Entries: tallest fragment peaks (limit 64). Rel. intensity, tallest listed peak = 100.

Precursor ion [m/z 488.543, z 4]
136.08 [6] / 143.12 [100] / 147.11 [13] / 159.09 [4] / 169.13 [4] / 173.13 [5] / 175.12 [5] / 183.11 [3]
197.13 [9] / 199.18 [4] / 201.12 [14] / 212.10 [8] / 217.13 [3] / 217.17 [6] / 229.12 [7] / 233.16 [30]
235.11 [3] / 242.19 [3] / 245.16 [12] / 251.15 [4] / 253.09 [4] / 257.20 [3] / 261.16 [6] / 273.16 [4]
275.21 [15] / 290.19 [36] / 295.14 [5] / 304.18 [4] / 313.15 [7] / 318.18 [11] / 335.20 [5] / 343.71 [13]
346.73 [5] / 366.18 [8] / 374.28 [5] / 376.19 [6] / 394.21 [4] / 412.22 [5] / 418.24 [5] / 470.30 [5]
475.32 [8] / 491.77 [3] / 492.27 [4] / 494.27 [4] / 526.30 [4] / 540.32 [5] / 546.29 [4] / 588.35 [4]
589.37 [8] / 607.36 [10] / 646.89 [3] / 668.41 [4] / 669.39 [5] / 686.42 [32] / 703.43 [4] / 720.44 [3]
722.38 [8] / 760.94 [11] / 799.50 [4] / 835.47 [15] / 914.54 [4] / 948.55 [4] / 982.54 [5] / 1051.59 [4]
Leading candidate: [+57.0215]-IFLDLKLHDIPNTVKK, 0.70
Fragment ions: 143.12 = a1+; 147.11 = y1+; 173.13 = int(TV-CO); 183.11 = int(TV-H2O); 197.13 = y5+++; 201.12 = int(TV); 212.10 = int(PN); 229.12 = int(LD); 233.16 = int(FL-CO); 242.19 = int(LK); 251.15 = int(LH); 253.09 = int(HD); 257.20 = y2-H2O+; 261.16 = int(FL); 275.21 = y2+; 290.19 = a2+; 295.14 = int(PNT-H2O); 313.15 = int(PNT); 318.18 = b2+; 335.20 = y6-NH3++; 343.71 = y6++; 366.18 = int(LHD); 374.28 = y3+; 376.19 = int(FLD); 412.22 = int(PNTV); 470.30 = int(LDLK); 475.32 = y4+; 494.27 = int(KLHD); 526.30 = y9++; 540.32 = int(PNTVK); 546.29 = b4+; 589.37 = y5+; 646.89 = y11++; 668.41 = y6-H2O+; 669.39 = y6-NH3+; 686.42 = y6+; 703.43 = y12++; 760.94 = y13++; 799.50 = y7+; 914.54 = y8+; 1051.59 = y9+

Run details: organism=Roseburia intestinalis L1-82. Sample details: strain: L1-82; genome: PRJNA30005; medium: YCFA with 0.5% glucose; time: mid-exponential phase. Proteins were subjected to digestion with trypsin. How were the spectra acquired? On Q Exactive, using HCD.